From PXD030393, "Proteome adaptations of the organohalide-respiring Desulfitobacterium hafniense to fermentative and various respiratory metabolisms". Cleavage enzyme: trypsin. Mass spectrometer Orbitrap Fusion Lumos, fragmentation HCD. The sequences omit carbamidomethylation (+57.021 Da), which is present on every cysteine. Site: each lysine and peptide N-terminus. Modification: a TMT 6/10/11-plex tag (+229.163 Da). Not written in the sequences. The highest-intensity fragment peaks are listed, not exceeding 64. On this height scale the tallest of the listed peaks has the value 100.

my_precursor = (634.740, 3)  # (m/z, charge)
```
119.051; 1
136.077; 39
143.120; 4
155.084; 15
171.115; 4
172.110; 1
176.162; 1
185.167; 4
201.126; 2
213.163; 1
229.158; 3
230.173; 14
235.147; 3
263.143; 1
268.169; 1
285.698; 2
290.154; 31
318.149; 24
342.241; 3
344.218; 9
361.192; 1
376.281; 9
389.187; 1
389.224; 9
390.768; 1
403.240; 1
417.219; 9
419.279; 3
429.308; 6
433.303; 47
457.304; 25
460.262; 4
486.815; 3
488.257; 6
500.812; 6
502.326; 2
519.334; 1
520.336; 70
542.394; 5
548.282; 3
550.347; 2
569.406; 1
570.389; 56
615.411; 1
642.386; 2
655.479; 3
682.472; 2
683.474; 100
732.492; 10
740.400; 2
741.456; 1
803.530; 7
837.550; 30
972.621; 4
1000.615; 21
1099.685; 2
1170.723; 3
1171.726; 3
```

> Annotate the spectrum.
y1 = 376.281 | y2 = 433.303 | y3 = 520.336 | y5 = 732.492 | y6 = 803.530 | b1 = 344.218 | b2 = 457.304 | b3 = 570.389 | b4 = 683.474 | b6 = 837.550 | b7 = 1000.615 | b8 = 1099.685 | b9 = 1170.723 | y3-H2O = 502.326 | y4-H2O = 615.411 | a2 = 429.308 | a3 = 542.394 | a4 = 655.479 | a7 = 972.621 | int VA-CO = 143.120 | int PG = 155.084 | int VA = 171.115 | int VI-CO = 185.167 | int IS = 201.126 | int VI = 213.163 | int YV-CO = 235.147 | int YV = 263.143 | int IPG = 268.169 | int PGY = 318.149 | int PGYV = 417.219 | int PGYVA = 488.257 | imm(Y) = 136.077 | cleaved tag = 230.173 | b9 iso1 = 1171.726

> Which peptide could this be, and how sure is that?
NLIIPGYVAVISGK, probability 0.99